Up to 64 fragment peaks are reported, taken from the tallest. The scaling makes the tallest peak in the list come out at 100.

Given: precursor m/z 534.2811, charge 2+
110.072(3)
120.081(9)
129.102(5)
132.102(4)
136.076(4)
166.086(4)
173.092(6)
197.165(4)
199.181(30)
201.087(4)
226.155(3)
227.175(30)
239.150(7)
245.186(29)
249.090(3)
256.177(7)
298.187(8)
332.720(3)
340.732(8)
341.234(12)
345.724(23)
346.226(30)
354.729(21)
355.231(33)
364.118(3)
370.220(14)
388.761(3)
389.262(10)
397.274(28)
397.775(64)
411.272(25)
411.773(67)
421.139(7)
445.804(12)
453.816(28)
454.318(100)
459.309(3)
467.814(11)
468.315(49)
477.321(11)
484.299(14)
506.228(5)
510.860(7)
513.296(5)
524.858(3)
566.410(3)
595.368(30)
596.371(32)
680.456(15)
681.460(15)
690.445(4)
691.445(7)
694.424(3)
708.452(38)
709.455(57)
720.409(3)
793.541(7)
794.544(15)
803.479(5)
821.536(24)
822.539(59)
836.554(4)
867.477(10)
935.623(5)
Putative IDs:
* AEFARIM[Oxidation]TL: 0.40
Observed mass: 1066.548 Da
Labelled peaks:
120.081: imm F
132.102: y1
173.092: a2
201.087: b2
720.409: y6
803.479: y7-CH4SO
867.477: y7
Apparently also in the isolation window: VRNPKILLL (2+, m/z 533.36): y2 245.186, b2 256.177, b3 370.220, b5 595.368, b6 708.452, b7 821.536

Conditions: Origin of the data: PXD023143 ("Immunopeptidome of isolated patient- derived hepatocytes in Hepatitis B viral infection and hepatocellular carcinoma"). The sample originates from Homo sapiens. No protease digestion was performed before the peptides were measured. Mass spectrometer: Orbitrap Fusion Lumos. Fragmentation method: HCD.